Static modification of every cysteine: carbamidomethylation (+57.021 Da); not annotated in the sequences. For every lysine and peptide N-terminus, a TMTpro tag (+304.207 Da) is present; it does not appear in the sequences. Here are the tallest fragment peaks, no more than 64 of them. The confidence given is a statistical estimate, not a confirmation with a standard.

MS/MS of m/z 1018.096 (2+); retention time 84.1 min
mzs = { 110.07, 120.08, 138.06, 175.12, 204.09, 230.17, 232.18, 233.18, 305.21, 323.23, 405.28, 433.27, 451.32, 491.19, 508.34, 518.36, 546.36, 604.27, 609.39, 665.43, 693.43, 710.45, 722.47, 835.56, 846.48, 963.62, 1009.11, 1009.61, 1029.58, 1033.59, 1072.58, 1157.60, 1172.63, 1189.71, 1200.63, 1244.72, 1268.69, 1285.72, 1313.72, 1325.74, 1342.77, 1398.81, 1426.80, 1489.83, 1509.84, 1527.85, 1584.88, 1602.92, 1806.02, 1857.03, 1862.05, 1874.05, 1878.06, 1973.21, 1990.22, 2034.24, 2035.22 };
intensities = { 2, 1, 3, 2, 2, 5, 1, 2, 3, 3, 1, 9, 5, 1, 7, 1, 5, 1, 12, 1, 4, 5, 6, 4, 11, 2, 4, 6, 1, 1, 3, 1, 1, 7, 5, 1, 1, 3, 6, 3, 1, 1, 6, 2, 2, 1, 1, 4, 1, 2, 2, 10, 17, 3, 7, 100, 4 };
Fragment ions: 451.32 -> y1+ +K, 508.34 -> y2+ +G, 609.39 -> y3+ +T, 722.47 -> y4+ +I, 835.56 -> y5+ +L, 963.62 -> y6+ +Q, 1189.71 -> y8+ +PE, 1342.77 -> y9+ +H[Oxidation], 1489.83 -> y10+ +F, 1602.92 -> y11+ +L, 433.27 -> b1+ +Q, 546.36 -> b2+ +L, 693.43 -> b3+ +F, 846.48 -> b4+ +H[Oxidation], 1072.58 -> b6+ +PE, 1200.63 -> b7+ +Q, 1313.72 -> b8+ +L, 1426.80 -> b9+ +I, 1527.85 -> b10+ +T, 1584.88 -> b11+ +G, 1325.74 -> y9-NH3+, 1509.84 -> b10-H2O+, 405.28 -> a1+, 518.36 -> a2+, 665.43 -> a3+, 1172.63 -> a7+, 1285.72 -> a8+, 1398.81 -> a9+, 110.07 -> H immonium, 120.08 -> F immonium, 305.21 -> intact tag
Best hit: QLFH[Oxidation]PEQLITGK
Estimated confidence: high, 90%
Modified residues: oxidation on H4
Chemical formula: C81[13C]14H153N19[15N]4O25
Monoisotopic mass: 2034.1759 Da
Share of listed intensity explained: 39%
Neutral mass: 2034.177 Da
Order taken from the database: P5-E6

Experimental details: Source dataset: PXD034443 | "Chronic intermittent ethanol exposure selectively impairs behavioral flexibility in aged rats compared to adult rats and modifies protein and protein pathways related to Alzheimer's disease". The sample under study is from Rattus norvegicus. The sample: material: hippocampus; time: young adult (8 weeks old at start); tmt mix: ethanol gavage and water gavage rats; fraction: 14. The digesting enzyme was trypsin. Acquisition was done on Q Exactive HF.